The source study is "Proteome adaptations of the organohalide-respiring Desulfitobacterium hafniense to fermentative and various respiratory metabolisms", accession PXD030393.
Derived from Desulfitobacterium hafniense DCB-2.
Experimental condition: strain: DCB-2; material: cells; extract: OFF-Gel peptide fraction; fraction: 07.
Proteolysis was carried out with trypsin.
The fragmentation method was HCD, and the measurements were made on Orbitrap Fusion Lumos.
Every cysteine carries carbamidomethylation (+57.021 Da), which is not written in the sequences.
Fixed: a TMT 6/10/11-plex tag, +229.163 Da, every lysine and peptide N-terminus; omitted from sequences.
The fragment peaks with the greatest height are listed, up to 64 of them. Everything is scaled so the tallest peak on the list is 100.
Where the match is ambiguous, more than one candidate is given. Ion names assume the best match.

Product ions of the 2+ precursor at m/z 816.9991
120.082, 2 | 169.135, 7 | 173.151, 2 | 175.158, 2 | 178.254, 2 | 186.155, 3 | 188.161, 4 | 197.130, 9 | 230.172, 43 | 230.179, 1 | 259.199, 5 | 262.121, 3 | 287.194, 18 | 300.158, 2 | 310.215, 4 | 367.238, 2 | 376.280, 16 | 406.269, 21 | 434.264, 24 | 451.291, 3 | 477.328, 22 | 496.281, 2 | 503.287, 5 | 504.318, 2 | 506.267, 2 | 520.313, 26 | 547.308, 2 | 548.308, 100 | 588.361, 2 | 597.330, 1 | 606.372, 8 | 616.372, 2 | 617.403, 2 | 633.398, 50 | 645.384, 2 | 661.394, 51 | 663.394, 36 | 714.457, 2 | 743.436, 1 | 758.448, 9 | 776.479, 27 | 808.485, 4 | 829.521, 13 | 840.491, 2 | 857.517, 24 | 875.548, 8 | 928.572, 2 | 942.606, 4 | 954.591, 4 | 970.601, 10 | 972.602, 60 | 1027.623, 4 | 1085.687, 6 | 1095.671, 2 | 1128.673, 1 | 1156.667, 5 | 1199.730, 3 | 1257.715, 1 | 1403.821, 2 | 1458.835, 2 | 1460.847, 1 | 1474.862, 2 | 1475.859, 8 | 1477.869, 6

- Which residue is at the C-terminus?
  Lysine, K.

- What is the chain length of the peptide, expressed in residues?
  The peptide has 11 residues.

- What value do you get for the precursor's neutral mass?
  It comes to 1631.984 Da, via (m/z − 1.00728) × 2.

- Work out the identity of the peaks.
  y1 +K (376.28); y2 +T (477.33); y3 +E (606.37); y4 +G (663.39); y5 +I (776.48); y6 +V (875.55); y7 +P (972.60); y8 +L (1085.69); y9 +N (1199.73); b1 +G (287.19); b2 +F (434.26); b3 +N (548.31); b4 +L (661.39); b5 +P (758.45); b6 +V (857.52); b7 +I (970.60); b8 +G (1027.62); b9 +E (1156.67); b10 +T (1257.72); y3-H2O (588.36); y4-H2O (645.38); y7-H2O (954.59); b6-NH3 (840.49); a1 (259.20); a2 (406.27); a3 (520.31); a4 (633.40); a6 (829.52); a7 (942.61); a9 (1128.67); precursor-NH3++ (808.49); PV-CO internal (169.14); PV internal (197.13); FN internal (262.12); IGE internal (300.16); LPV internal (310.22); PVIG internal (367.24); PVIGE internal (496.28); PVIGET internal (597.33); immonium F (120.08); tag ion (230.17)

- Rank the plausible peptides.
  GFNLPVIGETK
Estimated confidence: 99%
Other contenders: none